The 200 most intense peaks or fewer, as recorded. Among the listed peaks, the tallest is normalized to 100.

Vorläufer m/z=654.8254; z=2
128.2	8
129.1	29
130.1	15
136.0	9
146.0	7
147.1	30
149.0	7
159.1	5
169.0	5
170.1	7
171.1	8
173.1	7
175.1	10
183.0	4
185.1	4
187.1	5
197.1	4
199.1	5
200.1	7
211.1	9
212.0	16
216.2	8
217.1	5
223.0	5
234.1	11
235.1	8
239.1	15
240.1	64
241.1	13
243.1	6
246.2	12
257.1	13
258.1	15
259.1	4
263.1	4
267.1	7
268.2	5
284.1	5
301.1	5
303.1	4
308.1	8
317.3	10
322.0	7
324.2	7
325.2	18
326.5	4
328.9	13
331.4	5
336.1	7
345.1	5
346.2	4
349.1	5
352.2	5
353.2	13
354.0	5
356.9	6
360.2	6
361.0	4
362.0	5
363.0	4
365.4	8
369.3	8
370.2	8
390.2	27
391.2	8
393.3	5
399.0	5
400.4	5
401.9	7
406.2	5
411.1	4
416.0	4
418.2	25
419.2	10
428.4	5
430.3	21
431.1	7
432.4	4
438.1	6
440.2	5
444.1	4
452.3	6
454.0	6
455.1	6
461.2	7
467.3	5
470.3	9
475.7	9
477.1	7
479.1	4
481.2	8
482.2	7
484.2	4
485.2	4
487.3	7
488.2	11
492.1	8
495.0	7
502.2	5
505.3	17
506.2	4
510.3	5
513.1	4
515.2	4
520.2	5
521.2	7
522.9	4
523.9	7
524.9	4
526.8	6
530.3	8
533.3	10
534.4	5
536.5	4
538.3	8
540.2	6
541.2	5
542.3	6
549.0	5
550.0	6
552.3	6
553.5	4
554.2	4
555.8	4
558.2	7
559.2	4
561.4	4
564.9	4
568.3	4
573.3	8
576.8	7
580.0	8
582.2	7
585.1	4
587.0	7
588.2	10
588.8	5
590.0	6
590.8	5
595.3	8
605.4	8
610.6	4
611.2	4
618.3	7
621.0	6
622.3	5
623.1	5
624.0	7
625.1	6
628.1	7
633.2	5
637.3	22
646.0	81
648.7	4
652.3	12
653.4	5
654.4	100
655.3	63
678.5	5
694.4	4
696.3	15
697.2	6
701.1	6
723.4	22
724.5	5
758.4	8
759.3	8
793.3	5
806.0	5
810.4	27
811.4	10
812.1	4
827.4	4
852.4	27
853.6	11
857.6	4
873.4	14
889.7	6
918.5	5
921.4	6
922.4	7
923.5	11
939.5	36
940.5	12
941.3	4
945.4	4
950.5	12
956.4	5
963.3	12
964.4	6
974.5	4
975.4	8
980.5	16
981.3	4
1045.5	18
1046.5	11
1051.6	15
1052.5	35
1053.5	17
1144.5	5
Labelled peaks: 147.1: y1 +K, 246.2: y2 +V, 317.3: y3 +A, 418.2: y4 +T, 533.3: y5 +D, 696.3: y6 +Y, 810.4: y7 +N, 939.5: y8 +E, 470.3: y8++, 1052.5: y9 +I, 257.1: b2 +QQ, 370.2: b3 +I, 129.1: y1-H2O, 921.4: y8-H2O, 922.4: y8-NH3, 239.1: b2-H2O, 240.1: b2-NH3, 352.2: b3-H2O, 353.2: b3-NH3, 481.2: b4-H2O, 595.3: b5-H2O, 758.4: b6-H2O, 873.4: b7-H2O, 975.4: b8-NH3, 1045.5: b9-H2O, 1144.5: b10-H2O, 646.0: prec-H2O++, 136.0: imm. Y, 697.2: y6 13C, 811.4: y7 13C, 940.5: y8 13C, 1046.5: b9-H2O 13C, 1053.5: y9 13C
Call: QQIENYDTAVK (99%)
Mods: none
Error: +0.4 ppm
Share of listed intensity explained: 31%
Cleavages seen: 9 of 10
Order not shown by the fragments: none

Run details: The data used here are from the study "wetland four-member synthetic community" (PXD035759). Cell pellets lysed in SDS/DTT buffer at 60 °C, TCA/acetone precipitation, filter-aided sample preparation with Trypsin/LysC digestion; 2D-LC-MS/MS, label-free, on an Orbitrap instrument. Experimental condition: organism: Ruminiclostridium cellulolyticum + Desulfovibrio vulgaris + Methanospirillum hungatei + Methanosaeta concilii; strain: H10 + Hildenborough + JF-1 + GP6; material: cells (quad-culture cell pellet); medium: modified VM medium with 10 g/L cellulose. The enzyme used for digestion was trypsin. Fragment spectra were generated by HCD and measured on LTQ Orbitrap Elite. Expect fragment mass errors of up to 0.5 m/z.